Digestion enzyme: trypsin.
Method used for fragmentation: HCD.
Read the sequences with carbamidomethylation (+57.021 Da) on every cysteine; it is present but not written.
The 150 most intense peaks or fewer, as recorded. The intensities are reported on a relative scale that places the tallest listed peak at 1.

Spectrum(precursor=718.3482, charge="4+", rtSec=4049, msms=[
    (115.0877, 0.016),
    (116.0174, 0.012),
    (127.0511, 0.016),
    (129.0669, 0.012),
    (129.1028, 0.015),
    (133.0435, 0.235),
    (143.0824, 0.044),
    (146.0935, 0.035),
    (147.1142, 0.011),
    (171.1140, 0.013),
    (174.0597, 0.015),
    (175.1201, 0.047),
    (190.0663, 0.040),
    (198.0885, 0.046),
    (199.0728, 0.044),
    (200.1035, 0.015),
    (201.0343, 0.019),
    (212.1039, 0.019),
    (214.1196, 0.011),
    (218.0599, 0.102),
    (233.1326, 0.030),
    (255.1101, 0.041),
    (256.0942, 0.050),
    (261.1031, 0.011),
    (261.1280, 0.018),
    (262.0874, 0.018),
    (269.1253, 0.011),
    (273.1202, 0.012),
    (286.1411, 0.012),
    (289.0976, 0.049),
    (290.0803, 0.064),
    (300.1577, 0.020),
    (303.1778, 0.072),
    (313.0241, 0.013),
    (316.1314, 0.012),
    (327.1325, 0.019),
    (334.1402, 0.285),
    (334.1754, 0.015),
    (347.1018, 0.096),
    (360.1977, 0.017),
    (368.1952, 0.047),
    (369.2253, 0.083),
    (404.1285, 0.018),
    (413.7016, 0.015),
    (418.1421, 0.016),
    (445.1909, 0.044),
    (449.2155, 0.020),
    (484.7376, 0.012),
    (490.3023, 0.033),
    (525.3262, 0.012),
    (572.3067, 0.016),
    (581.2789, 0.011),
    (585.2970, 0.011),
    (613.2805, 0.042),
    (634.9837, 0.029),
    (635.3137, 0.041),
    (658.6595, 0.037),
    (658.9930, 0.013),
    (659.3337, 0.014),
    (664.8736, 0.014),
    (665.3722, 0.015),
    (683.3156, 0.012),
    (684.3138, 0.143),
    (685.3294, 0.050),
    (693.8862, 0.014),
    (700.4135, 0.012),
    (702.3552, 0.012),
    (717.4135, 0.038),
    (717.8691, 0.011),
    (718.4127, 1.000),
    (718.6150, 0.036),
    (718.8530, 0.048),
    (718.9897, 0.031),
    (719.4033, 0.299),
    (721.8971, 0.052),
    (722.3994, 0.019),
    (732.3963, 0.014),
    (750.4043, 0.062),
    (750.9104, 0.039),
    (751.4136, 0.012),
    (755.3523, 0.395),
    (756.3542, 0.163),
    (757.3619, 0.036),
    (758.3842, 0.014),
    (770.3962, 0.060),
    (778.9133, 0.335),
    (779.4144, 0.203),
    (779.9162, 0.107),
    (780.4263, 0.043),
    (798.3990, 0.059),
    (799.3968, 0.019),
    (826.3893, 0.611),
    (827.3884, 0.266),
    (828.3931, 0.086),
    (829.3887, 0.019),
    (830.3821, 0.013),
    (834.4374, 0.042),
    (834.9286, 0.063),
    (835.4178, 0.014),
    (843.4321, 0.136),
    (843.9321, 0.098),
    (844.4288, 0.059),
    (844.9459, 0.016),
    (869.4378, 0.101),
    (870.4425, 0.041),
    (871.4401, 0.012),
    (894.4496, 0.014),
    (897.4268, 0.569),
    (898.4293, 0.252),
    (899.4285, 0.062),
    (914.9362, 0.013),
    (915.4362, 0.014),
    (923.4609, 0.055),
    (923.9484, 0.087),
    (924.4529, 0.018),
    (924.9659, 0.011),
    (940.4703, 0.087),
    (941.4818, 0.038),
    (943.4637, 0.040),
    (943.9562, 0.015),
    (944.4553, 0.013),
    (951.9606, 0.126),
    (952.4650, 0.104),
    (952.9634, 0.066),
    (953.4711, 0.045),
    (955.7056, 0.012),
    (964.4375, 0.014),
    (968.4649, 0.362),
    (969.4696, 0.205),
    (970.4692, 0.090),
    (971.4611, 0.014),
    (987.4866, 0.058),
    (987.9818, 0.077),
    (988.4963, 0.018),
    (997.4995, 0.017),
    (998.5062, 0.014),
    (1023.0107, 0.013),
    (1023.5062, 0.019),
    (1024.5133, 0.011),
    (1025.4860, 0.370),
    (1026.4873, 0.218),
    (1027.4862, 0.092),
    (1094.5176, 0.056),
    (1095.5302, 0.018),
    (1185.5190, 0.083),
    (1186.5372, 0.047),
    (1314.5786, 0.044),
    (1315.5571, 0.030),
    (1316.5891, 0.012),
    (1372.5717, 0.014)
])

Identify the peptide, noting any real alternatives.
[+42.0106]-MDRPAAAAAAGCEGGGGPNPGPAGGRRPPR (near certain, 99%)

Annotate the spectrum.
115.0877,int. AA-CO
129.0669,int. AG
133.0435,imm C(cam)
143.0824,int. AA
174.0597,b1
175.1201,y1
190.0663,int. GC-CO
200.1035,int. AAG
212.1039,int. PN
214.1196,int. AAA
218.0599,int. GC
262.0874,int. CE-CO
269.1253,int. GPN
289.0976,int. AGC
290.0803,int. CE
347.1018,int. GCE
369.2253,y3
404.1285,int. GCEG
413.7016,b8++
418.1421,int. AGCE
445.1909,b3
449.2155,b9++
484.7376,b10++
525.3262,y4
613.2805,b5
634.9837,y20+++
635.3137,y20+++ 13C
658.6595,y21+++
658.9930,y21+++ 13C
659.3337,y21+++ 13C2
664.8736,y13++
665.3722,y13++ 13C
684.3138,b6
721.8971,y15++
722.3994,y15++ 13C
750.4043,y16++
750.9104,y16++ 13C
751.4136,y16++ 13C2
755.3523,b7
756.3542,b7 13C
757.3619,b7 13C2
770.3962,y17-NH3++
778.9133,y17++
779.4144,y17++ 13C
779.9162,y17++ 13C2
798.3990,a8
799.3968,a8 13C
826.3893,b8
827.3884,b8 13C
828.3931,b8 13C2
834.4374,y18-H2O++
834.9286,y18-NH3++
843.4321,y18++
843.9321,y18++ 13C
844.4288,y18++ 13C2
869.4378,a9
870.4425,a9 13C
871.4401,a9 13C2
897.4268,b9
898.4293,b9 13C
899.4285,b9 13C2
914.9362,y19-NH3++
915.4362,y19-NH3++ 13C
923.4609,y19++
940.4703,a10
941.4818,a10 13C
943.4637,y20-NH3++
951.9606,y20++
952.4650,y20++ 13C
952.9634,y20++ 13C2
953.4711,y20++ 13C3
968.4649,b10
969.4696,b10 13C
970.4692,b10 13C2
987.4866,y21++
987.9818,y21++ 13C
997.4995,a11
998.5062,a11 13C
1023.0107,y22++
1023.5062,y22++ 13C
1025.4860,b11
1026.4873,b11 13C
1027.4862,b11 13C2
1185.5190,b12
1314.5786,b13

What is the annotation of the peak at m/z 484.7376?
The identity of the m/z 484.7376 peak is b10++: the first 10 residues (MDRPAAAAAA), charge 2+.

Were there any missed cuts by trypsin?
It contains 1, located after R26.

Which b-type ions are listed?
b1, b3, b5, b6, b7, b8, b9, b10, b11, b12 and b13.

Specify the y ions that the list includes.
y1, y3, y4, y13, y15, y16, y17, y18, y19, y20, y21 and y22.